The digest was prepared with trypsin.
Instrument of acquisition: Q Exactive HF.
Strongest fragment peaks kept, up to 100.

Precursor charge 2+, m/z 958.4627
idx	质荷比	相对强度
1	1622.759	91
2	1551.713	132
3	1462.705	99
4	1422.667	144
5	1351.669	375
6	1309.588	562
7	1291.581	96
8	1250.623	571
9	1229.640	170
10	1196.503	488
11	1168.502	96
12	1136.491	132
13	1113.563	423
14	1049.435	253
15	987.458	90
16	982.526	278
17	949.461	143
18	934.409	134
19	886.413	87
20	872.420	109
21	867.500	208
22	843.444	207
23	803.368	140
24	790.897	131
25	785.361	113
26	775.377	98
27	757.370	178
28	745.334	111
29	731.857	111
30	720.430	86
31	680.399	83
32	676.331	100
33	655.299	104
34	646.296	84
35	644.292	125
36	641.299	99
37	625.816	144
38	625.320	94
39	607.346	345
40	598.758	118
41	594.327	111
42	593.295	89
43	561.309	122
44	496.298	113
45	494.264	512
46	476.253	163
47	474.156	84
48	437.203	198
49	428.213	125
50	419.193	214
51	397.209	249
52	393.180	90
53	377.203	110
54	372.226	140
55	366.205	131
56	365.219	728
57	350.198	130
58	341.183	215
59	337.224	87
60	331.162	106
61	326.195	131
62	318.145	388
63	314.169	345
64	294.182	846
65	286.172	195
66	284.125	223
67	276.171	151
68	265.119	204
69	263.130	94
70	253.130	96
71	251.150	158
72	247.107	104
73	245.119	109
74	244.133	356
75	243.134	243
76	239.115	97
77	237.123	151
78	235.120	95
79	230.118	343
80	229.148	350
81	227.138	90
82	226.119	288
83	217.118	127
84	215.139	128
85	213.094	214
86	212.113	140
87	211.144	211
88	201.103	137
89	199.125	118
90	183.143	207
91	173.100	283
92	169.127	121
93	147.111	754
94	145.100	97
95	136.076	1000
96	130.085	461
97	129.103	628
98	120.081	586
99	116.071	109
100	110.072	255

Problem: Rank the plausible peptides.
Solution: ATYTQTHMDFIIEAFK
Estimated probability: 0.99
Also possible: none

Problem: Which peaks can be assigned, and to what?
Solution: immonium Y (136.076), y2 (294.182), y1 (147.111), y3 (365.219), y1-H2O (129.103), immonium F (120.081), y10 (1250.623), b11 (1309.588), y4 (494.264), b10 (1196.503), y1-NH3 (130.085), y9 (1113.563), b3-H2O (318.145), y11 (1351.669), y5 (607.346), internal-IEA (314.169), y8 (982.526), immonium H (110.072), b9 (1049.435), internal-IE (243.134), b4-H2O (419.193), y7 (867.500), internal-TY (265.119), b4 (437.203), y4-H2O (476.253), internal-TY-CO (237.123), y2-H2O (276.171), b12 (1422.667), y10(2+) (625.816), prec-H2O(2+) (949.461), b7 (803.368), b8 (934.409), b13 (1551.713), y13(2+) (790.897), internal-IE-CO (215.139), b10(2+) (598.758), b7-H2O (785.361), y12-NH3(2+) (731.857), y14(2+) (872.420), internal-TQT (331.162), b11(2+) (655.299), internal-TY-H2O (247.107), y12-NH3 (1462.705), a7 (775.377), internal-TH (239.115), b11-H2O (1291.581), b14 (1622.759), internal-YTQ (393.180), y6 (720.430), b11-H2O(2+) (646.296)

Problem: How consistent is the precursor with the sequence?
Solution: Expected m/z 958.4666; deviation -4.0 ppm.